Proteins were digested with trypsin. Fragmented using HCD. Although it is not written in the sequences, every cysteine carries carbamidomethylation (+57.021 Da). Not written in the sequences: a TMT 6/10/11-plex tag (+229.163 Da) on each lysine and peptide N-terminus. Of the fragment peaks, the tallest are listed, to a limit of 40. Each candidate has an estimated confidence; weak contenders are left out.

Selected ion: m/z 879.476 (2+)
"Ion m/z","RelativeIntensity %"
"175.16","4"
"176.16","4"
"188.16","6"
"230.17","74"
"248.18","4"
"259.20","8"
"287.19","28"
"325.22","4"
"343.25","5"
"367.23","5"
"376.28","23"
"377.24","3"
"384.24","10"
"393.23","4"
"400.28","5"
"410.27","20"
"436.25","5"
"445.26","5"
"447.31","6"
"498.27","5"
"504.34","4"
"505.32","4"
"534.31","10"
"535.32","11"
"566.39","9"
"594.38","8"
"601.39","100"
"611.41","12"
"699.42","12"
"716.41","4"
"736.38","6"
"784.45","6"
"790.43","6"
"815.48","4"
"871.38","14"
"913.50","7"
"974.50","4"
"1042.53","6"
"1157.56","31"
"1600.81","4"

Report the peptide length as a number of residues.
The peptide has 12 residues.

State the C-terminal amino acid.
Lysine [K].

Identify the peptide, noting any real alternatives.
GPPLW[+3.9949]EEDPGAK (strong, 90%)

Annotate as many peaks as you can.
intact tag = 230.17; a1 = 259.20; b1 = 287.19; y1 = 376.28; b2 = 384.24; y2 = 447.31; PPLW[+3.9949] internal = 498.27; y3 = 504.34; a4 = 566.39; b4 = 594.38; y4 = 601.39; y5 = 716.41; y11++ = 736.38; b5 = 784.45; b6 = 913.50; y7 = 974.50; b7 = 1042.53; b8 = 1157.56